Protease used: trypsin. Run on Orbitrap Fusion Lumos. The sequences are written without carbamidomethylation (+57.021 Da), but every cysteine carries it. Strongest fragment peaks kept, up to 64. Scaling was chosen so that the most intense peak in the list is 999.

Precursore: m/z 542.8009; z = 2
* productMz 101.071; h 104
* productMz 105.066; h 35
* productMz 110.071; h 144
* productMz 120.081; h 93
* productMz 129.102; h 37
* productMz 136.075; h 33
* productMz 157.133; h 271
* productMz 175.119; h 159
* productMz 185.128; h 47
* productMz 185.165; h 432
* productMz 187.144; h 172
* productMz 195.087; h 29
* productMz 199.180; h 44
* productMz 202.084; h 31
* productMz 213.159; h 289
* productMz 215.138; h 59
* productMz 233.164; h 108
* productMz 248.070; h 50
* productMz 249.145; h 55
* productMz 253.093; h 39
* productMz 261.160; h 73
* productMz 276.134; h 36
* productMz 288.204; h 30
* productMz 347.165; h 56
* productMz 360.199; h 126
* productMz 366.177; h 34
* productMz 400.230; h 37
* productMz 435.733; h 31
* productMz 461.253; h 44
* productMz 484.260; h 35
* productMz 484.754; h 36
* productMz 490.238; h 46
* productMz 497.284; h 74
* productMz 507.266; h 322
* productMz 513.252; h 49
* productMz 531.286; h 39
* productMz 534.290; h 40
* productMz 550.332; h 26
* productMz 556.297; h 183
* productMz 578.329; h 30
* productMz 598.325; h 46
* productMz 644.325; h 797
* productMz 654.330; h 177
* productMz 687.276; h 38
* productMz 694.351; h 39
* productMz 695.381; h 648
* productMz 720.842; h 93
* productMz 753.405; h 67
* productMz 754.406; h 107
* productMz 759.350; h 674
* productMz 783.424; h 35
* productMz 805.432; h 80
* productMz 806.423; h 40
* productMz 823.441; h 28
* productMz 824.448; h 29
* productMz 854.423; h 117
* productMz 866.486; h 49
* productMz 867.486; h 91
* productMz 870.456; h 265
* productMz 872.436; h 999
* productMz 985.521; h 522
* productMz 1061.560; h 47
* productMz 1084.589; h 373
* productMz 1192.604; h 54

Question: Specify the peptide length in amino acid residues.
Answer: 9 residues in total.

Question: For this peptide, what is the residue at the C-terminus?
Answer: R (arginine).

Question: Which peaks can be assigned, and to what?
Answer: 110.071 [Imm-H]; 120.081 [Imm-F]; 175.119 [y1]; 185.165 [a2]; 213.159 [b2]; 253.093 [internal DH]; 360.199 [y3]; 366.177 [internal LDH]; 484.260 [y8-H2O 2+]; 484.754 [y8-NH3 2+]; 490.238 [y4-NH3]; 507.266 [y4]; 534.290 [precursor-NH3 2+]; 550.332 [a5]; 578.329 [b5]; 644.325 [y5]; 759.350 [y6]; 854.423 [y7-H2O]; 872.436 [y7]; 985.521 [y8]; 1084.589 [precursor]

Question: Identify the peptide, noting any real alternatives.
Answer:
#1 VLLDHFANR - 99%

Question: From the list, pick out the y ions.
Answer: y1, y3, y4, y5, y6, y7 and y8.

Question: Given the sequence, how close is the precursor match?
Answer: Calculated m/z 542.7985 implies an error of +4.3 ppm.